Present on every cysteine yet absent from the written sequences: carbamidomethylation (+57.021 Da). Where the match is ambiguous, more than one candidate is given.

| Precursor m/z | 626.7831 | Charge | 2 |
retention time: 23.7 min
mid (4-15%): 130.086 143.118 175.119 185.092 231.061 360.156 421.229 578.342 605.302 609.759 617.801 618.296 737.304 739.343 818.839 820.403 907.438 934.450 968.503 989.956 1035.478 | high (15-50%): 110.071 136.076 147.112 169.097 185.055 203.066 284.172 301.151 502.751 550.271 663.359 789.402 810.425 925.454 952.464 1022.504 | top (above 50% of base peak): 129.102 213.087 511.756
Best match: DDPDFIEHHK [near certain, 99%]
Modified residues: none
Precursor mass error: -0.3 ppm
Intensity explained: 66%
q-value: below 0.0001
From protein: tRNA N6-adenosine threonylcarbamoyltransferase (tsaD, A0A1P8JN49)
Observed mass: 1251.552 Da
Residues whose order the peaks leave open: none
Fragment matches: 110.071 = imm. H, 129.102 = y1-H2O+, 130.086 = y1-NH3+, 147.112 = y1+, 185.092 = internal-DP-CO, 203.066 = a2+, 213.087 = internal-DP, 231.061 = b2+, 284.172 = y2+, 360.156 = internal-PDF, 421.229 = y3+, 502.751 = y8-H2O++, 511.756 = y8++, 550.271 = y4+, 663.359 = y5+, 739.343 = internal-PDFIEH, 810.425 = y6+, 907.438 = y7-H2O+, 925.454 = y7+, 1022.504 = y8+

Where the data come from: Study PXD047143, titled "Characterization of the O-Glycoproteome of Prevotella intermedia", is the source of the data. This sample is of Prevotella intermedia ATCC 25611 = DSM 20706 origin. The sample: strain: ATCC 25611. The protease here was trypsin. Which instrument? Orbitrap Fusion Lumos.